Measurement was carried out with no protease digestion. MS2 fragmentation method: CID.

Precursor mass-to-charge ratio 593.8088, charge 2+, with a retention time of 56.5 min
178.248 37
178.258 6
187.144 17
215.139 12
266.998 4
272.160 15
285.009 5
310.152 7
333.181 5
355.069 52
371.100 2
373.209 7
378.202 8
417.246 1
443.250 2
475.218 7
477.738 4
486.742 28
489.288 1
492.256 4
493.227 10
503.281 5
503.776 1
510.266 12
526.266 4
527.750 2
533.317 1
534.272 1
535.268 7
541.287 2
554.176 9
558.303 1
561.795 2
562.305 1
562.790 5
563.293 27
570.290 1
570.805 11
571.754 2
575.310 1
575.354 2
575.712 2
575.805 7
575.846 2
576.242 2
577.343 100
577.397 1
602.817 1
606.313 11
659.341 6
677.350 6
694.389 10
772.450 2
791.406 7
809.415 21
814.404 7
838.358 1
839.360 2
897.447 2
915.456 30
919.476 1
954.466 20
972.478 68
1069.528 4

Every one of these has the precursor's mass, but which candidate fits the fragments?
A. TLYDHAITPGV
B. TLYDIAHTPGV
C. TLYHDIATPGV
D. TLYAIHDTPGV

B.

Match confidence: almost certain, 99%
Peak assignments:
187.144 → a2
215.139 → b2
272.160 → y3
310.152 → internal AHT
373.209 → y4
378.202 → b3
475.218 → b4-H2O
477.738 → y9-H2O++
486.742 → y9++
492.256 → y5-H2O
493.227 → b4
510.266 → y5
526.266 → b10-H2O++
535.268 → b10++
563.293 → y6-H2O
606.313 → b5
659.341 → b6-H2O
677.350 → b6
694.389 → y7
791.406 → y8-H2O
809.415 → y8
814.404 → b7
897.447 → b8-H2O
915.456 → b8
954.466 → y9-H2O
972.478 → y9
1069.528 → b10